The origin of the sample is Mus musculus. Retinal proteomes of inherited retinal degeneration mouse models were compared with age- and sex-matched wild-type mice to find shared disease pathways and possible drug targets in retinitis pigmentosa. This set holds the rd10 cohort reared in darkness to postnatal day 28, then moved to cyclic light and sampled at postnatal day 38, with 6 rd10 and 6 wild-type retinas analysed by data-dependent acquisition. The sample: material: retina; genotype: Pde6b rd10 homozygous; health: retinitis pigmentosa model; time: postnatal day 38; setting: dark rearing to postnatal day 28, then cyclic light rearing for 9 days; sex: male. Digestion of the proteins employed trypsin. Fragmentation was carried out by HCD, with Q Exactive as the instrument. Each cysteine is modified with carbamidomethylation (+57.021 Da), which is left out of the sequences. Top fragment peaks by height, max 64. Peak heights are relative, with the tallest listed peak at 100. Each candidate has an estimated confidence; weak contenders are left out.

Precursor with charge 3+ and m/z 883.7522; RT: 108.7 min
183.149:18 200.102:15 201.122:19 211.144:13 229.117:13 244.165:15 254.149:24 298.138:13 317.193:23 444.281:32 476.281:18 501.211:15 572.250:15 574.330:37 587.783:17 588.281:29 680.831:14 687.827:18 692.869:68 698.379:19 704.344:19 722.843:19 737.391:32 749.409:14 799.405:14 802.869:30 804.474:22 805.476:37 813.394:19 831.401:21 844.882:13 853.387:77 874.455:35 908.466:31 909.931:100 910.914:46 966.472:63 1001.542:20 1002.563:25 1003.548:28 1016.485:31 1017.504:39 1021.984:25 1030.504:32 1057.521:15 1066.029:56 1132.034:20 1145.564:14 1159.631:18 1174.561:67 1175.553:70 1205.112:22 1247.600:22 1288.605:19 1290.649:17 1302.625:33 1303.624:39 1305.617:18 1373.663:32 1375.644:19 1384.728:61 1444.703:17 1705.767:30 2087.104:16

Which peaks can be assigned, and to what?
{"y3": 317.19, "y6": 574.33, "y7": 737.39, "y8": 874.46, "y11": 1174.56, "y11 2+": 587.78, "y12": 1302.63, "y13": 1373.66, "y14": 1444.70, "y14 2+": 722.84, "y15 2+": 802.87, "y16": 1705.77, "y16 2+": 853.39, "y17 2+": 909.93, "y18 2+": 966.47, "y19 2+": 1030.50, "y20 2+": 1066.03, "b9": 831.40, "y16-NH3 2+": 844.88, "y19-NH3 2+": 1021.98, "y20-NH3 2+": 1057.52, "b6-H2O": 501.21, "b7-H2O": 572.25, "b9-H2O": 813.39, "int(AQ)": 200.10, "y12 isotope": 1303.62}

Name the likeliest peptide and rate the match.
GVGSSMAQLLTCAAQGNEHYTGVAAR, probability 99%

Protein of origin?
Talin-2 (Tln2, Q71LX4), residues 1100 to 1125.

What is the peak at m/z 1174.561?
m/z 1174.561 represents y11, namely the last 11 residues (GNEHYTGVAAR), charge 1+.

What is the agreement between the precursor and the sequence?
The theoretical value, m/z 883.7551, yields a relative error of -3.3 ppm.